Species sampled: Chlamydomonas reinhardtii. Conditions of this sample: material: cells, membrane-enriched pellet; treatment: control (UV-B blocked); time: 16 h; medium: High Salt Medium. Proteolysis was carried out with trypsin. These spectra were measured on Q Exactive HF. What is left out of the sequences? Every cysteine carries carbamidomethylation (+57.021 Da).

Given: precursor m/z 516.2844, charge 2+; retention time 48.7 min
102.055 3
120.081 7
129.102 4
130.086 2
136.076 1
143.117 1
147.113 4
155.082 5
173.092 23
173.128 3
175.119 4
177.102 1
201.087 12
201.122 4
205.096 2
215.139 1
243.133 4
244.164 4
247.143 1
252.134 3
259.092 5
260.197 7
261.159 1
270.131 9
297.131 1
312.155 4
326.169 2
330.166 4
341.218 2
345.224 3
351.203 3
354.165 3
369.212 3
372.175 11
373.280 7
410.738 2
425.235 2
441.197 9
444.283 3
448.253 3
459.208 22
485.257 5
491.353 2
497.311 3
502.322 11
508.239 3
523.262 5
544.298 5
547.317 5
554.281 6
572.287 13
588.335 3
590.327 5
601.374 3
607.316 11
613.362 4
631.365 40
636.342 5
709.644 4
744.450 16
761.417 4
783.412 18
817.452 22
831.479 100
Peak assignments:
147.113: y1
260.197: y2
373.280: y3
502.322: y4
631.365: y5
744.450: y6
831.479: y7
201.087: b2
129.102: y1-18
130.086: y1-17
173.092: a2
173.128: internal SL-28
201.122: internal SL
215.139: internal LE-28
243.133: internal LE
259.092: internal EE
312.155: internal ESL-18
330.166: internal ESL
354.165: internal LEE-18
372.175: internal LEE
459.208: internal ESLE
485.257: internal LEEL
102.055: E immonium
Candidate sequences: {"AESLEELLK": "very strong, 99%"}
Modified residues: none
Cleavages seen: 7 of 8
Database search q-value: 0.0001
From protein: Phosphoglycerate dehydrogenase (CHLRE_07g344550v5, A0A2K3DKU5)
Order taken from the database: A1-E2